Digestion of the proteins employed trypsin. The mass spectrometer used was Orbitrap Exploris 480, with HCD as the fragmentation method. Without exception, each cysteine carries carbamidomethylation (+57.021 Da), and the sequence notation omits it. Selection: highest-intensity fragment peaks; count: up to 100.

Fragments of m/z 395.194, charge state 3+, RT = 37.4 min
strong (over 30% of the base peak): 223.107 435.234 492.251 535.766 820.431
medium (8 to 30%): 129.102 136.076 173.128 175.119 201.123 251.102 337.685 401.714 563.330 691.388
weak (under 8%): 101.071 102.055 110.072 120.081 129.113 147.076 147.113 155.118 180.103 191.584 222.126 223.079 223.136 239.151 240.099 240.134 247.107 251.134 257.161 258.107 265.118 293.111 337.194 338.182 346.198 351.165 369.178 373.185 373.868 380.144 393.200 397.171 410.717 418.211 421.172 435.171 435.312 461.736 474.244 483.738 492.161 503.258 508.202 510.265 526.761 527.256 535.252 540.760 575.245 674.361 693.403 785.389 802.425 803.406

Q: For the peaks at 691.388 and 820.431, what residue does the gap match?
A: The residue mass of glutamate (E) is 129.043, which matches the gap of 129.043.

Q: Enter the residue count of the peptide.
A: The peptide has 10 residues.

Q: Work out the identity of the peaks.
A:
| m/z | ion |
|---|---|
| 147.113 | y1 +K |
| 563.330 | y5 |
| 691.388 | y6 +Q |
| 346.198 | y6 2+ |
| 820.431 | y7 +E |
| 410.717 | y7 2+ |
| 293.111 | b2 +EY |
| 674.361 | y6-NH3 |
| 337.685 | y6-NH3 2+ |
| 802.425 | y7-H2O |
| 803.406 | y7-NH3 |
| 401.714 | y7-H2O 2+ |
| 102.055 | a1 |
| 265.118 | a2 |
| 101.071 | Q immonium |
| 136.076 | Y immonium |

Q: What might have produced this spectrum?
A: {"EYAEQYPGVK": "probable"}